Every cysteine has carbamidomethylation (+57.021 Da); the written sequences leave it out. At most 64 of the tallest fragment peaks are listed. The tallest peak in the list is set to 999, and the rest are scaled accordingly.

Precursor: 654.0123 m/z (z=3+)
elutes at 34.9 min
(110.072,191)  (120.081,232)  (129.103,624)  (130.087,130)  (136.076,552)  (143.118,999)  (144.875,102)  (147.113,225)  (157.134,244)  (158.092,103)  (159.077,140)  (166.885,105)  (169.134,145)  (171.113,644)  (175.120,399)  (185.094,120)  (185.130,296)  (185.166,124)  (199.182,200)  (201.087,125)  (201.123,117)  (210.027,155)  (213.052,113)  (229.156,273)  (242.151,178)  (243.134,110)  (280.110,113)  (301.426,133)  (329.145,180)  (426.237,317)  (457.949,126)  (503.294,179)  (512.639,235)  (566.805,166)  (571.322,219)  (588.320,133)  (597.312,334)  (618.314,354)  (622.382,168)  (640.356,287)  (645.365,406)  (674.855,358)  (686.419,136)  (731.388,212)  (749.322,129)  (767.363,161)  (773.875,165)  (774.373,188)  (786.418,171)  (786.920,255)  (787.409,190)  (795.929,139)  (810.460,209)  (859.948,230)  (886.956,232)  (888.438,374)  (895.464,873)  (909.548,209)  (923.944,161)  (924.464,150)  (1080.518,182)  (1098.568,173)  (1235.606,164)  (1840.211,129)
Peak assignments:
175.12,y(1) +R
503.29,y(4) +TQV
640.36,y(5) +H
810.46,y(7) +GL
1098.57,y(9) +CQ
1235.61,y(10) +H
618.31,y(10)^2+
674.86,y(11)^2+ +L
731.39,y(12)^2+ +I
859.95,y(14)^2+ +EQ
895.46,y(15)^2+ +A
597.31,y(15)^3+
171.11,b(2) +AV
242.15,b(3) +A
158.09,y(1)-NH3
786.42,y(13)-H2O^2+
786.92,y(13)-NH3^2+
886.96,y(15)-NH3^2+
143.12,a(2)
201.09,internal AE
329.15,internal AEQ
110.07,H immonium
Candidate peptides:
  AVAEQILHCQGLHTQVR: 0.99
Modifications: only the fixed ones; Theoretical neutral mass: 1959.0109 Da; Precursor mass error: +2.1 ppm; Backbone bonds with an ion: 10 of 16; Species: Danio rerio

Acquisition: The material is from Danio rerio. The sample: material: gastrointestinal tract. Protein digestion was performed with trypsin. Acquired on Q Exactive HF with HCD.